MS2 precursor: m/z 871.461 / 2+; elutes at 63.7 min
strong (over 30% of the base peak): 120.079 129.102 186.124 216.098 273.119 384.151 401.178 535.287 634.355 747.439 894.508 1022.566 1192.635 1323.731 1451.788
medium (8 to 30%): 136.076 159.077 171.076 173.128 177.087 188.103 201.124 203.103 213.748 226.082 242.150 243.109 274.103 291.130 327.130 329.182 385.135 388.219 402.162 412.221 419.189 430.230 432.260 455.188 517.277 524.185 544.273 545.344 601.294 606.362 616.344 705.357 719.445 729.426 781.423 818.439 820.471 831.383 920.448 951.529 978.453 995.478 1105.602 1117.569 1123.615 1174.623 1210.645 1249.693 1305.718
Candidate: TTGKFVIFGATSLQNTG (firm)
Modified residues: none | Monoisotopic mass: 1740.9046 Da | Matched intensity: 75% | Bonds covered: 13 of 16 | Taxon: Homo sapiens | Observed mass: 1740.907 Da | Residues the ladder does not order: G3-K4, T16-G17
Peaks accounted for:
| m/z | ion |
|---|---|
| 177.087 | y(2) +TG |
| 291.130 | y(3) +N |
| 419.189 | y(4) +Q |
| 995.478 | y(10) |
| 203.103 | b(2) +TT |
| 388.219 | b(4) +GK |
| 535.287 | b(5) +F |
| 634.355 | b(6) +V |
| 747.439 | b(7) +I |
| 894.508 | b(8) +F |
| 951.529 | b(9) +G |
| 1022.566 | b(10) +A |
| 1123.615 | b(11) +T |
| 1210.645 | b(12) +S |
| 1323.731 | b(13) +L |
| 1451.788 | b(14) +Q |
| 159.077 | y(2)-H2O |
| 273.119 | y(3)-H2O |
| 274.103 | y(3)-NH3 |
| 401.178 | y(4)-H2O |
| 402.162 | y(4)-NH3 |
| 601.294 | y(6)-H2O |
| 831.383 | y(9)-NH3 |
| 978.453 | y(10)-NH3 |
| 517.277 | b(5)-H2O |
| 616.344 | b(6)-H2O |
| 729.426 | b(7)-H2O |
| 1105.602 | b(11)-H2O |
| 1192.635 | b(12)-H2O |
| 1305.718 | b(13)-H2O |
| 606.362 | a(6) |
| 719.445 | a(7) |
| 173.128 | internal-SL-CO |
| 186.124 | internal-GK |
| 188.103 | internal-NT-CO |
| 201.124 | internal-SL |
| 216.098 | internal-NT |
| 242.150 | internal-LQ |
| 243.109 | internal-QN |
| 329.182 | internal-SLQ |
| 430.230 | internal-TSLQ |
| 432.260 | internal-GKFV |
| 120.079 | immonium F |

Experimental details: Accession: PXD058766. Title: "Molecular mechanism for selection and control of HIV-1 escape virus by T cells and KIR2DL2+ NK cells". The study covers Homo sapiens and Human immunodeficiency virus 1. Experimental condition: strain: CD4.221-C*12:02; material: B lymphoblastoid cells; treatment: HIV-1 NL4-3 PolV472A infection; genotype: virus Pol V472A mutant; time: 3 days post infection; extract: HLA class I peptides (W6/32 immunoprecipitation); fraction: even fraction pool. Keep in mind that nobody digested this sample with a protease before measuring it. Note that the instrument was Q Exactive HF.